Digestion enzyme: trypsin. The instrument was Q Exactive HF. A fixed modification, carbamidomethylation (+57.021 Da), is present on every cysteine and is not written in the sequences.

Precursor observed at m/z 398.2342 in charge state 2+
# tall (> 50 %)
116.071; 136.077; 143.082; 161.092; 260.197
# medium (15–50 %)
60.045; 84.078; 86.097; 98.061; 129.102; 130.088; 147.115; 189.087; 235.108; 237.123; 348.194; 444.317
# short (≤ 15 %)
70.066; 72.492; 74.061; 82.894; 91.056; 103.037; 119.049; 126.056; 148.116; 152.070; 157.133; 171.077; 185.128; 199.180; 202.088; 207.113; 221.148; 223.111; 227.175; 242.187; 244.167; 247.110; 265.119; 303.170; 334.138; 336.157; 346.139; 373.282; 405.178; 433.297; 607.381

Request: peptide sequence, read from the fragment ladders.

For the precursor at m/z 398.2342 in charge state 2+, the neutral mass is 794.454 Da.

Starting from water plus a proton (19.018), the y series reads from the C-terminus:
y1 147.115: +128.097 = K
y2 260.197: +113.082 = L/I
y3 373.282: +113.085 = L/I
y4 444.317: +71.035 = A
y5 607.381: +163.064 = Y
From: last y ion; to: whole peptide (MH+); difference: 188.08 = tentatively G + M, or S + T, order unknown

Together the steps give <188.08>YALLK, with each open stretch written as its mass. Mass does not tell L from I, so L stands for either.

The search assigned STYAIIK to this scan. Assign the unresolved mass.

Gap 188.08 -> ST (188.080)
Peptide mass: 794.454 Da (calculated).

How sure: confident
Ions assigned:
60.045  a1
74.061  T immonium
86.097  L/I immonium
129.102  y1-H2O
130.088  y1-NH3
136.077  Y immonium
147.115  y1
148.116  y1+i
157.133  internal AI-CO
161.092  a2
171.077  b2-H2O
185.128  internal AI
189.087  b2
199.180  internal II-CO
207.113  internal YA-CO
227.175  internal II
235.108  internal YA
237.123  internal TY-CO
242.187  y2-H2O
247.110  internal TY-H2O
260.197  y2
265.119  internal TY
334.138  b3-H2O
336.157  internal TYA
348.194  internal YAI
373.282  y3
405.178  b4-H2O
444.317  y4
607.381  y5